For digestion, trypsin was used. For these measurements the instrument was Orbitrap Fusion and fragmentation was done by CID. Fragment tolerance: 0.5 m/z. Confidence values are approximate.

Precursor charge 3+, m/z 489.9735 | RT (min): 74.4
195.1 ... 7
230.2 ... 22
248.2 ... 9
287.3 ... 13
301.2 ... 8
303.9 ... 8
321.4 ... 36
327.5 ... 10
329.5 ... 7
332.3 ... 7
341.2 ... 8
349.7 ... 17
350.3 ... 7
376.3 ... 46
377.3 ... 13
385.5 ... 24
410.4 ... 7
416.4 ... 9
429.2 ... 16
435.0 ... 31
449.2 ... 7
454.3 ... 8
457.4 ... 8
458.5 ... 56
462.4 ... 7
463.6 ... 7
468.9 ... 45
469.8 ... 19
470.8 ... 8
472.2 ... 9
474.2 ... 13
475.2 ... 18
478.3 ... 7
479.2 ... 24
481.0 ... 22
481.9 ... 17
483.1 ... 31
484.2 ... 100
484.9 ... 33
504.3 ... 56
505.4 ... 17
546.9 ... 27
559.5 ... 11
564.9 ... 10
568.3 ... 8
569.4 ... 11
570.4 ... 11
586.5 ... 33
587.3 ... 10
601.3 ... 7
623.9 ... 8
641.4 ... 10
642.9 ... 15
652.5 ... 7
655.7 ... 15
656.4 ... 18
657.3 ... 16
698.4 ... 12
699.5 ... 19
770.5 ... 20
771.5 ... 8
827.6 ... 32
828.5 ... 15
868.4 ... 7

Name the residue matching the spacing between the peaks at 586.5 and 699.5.
It works out to 113.0, which fits leucine or isoleucine (L/I) (residue mass 113.1).

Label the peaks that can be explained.
y1 (376.3); y2 (504.3); y3 (641.4); y3++ (321.4); y4 (698.4); y4++ (349.7); y5++ (385.5); b4 (586.5); b5 (699.5); b6 (770.5); b7 (827.6); b8++ (483.1); b9++ (546.9); a1 (301.2); a3 (457.4); precursor-H2O+++ (484.2); y1 iso1 (377.3); y2 iso1 (505.4); b4 iso1 (587.3); b6 iso1 (771.5); b7 iso1 (828.5)

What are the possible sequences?
[+229.1629]-VGVTLAGHQK[+229.1629]
Confidence: confident, 99%

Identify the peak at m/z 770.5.
m/z 770.5 = b6; the first 6 residues (VGVTLA), charge 1+.

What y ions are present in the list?
y1, y2, y3, y4 and y5.

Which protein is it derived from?
Ephrin type-B receptor 2 (EPHB2, P29323), residues 956 to 965.